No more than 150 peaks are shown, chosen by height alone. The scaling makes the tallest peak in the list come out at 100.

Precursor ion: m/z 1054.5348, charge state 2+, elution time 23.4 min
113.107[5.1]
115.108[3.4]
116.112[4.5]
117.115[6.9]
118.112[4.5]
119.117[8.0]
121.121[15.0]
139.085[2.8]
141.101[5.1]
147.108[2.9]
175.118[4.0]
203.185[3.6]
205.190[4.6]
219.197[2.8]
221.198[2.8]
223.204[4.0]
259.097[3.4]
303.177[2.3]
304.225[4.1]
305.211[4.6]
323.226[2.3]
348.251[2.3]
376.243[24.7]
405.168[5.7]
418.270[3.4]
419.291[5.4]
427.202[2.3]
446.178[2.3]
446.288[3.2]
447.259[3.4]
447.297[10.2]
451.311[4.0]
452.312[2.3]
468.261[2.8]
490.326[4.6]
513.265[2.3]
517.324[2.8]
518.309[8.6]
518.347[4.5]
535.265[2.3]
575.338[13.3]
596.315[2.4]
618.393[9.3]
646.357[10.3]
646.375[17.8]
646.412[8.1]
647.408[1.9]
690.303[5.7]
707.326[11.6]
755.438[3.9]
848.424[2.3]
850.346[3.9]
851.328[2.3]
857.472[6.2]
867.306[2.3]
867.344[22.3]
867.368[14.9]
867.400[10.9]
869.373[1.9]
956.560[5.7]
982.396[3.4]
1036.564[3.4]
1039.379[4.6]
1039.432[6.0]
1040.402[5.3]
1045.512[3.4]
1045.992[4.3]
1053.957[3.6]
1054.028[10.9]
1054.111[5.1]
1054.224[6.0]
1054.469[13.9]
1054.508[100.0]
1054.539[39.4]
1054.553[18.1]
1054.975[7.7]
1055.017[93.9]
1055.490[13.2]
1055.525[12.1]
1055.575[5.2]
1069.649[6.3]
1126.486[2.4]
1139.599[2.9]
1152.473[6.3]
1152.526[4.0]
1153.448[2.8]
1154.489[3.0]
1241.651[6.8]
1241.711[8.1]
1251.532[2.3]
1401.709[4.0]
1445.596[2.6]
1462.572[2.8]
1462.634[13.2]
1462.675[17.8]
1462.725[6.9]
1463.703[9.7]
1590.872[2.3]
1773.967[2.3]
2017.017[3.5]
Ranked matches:
  [+304.2054]-AAAGAPNVLGDC[+57.0215]PFC[+57.0215]QR (secure)
Mods: an iTRAQ 8-plex tag on the N-terminus, carbamidomethylation on C12 and carbamidomethylation on C15
Elemental formula: C82[13C]7H142N27[15N]O27S2
Theoretical neutral mass: 2107.0246 Da
Precursor mass error: +14.4 ppm
Cleavages seen: 11 of 16
Protein match: Glutathione S-transferase (Ahy_B09g099553, A0A444XU46)
Residues: 9-25
Marked peaks: 175.118 y1 +R, 303.177 y2 +Q, 707.326 y5 +PFC[+57.0215], 867.368 y6 +C[+57.0215], 982.396 y7 +D, 1152.473 y9 +LG, 1462.675 y12 +PNV, 376.243 b1 +[+304.2054]-A, 575.338 b4 +AAG, 646.375 b5 +A, 857.472 b7 +PN, 956.560 b8 +V, 1069.649 b9 +L, 1401.709 b12 +GDC[+57.0215], 446.178 y3-NH3, 690.303 y5-NH3, 850.346 y6-NH3, 348.251 a1, 419.291 a2, 490.326 a3, 1045.512 precursor-H2O²⁺, 1045.992 precursor-NH3²⁺, 305.211 cleaved tag, 113.107 reporter, 115.108 reporter, 116.112 reporter, 117.115 reporter, 118.112 reporter, 119.117 reporter, 121.121 reporter

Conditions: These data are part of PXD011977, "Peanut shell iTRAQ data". The biological material was derived from Arachis hypogaea. The sample: run type: fraction series; material: shell; extract: high-pH reversed-phase peptide fraction; itraq channels: mixed treatment conditions. The protein sample was treated with trypsin for digestion. Instrument | TripleTOF 5600.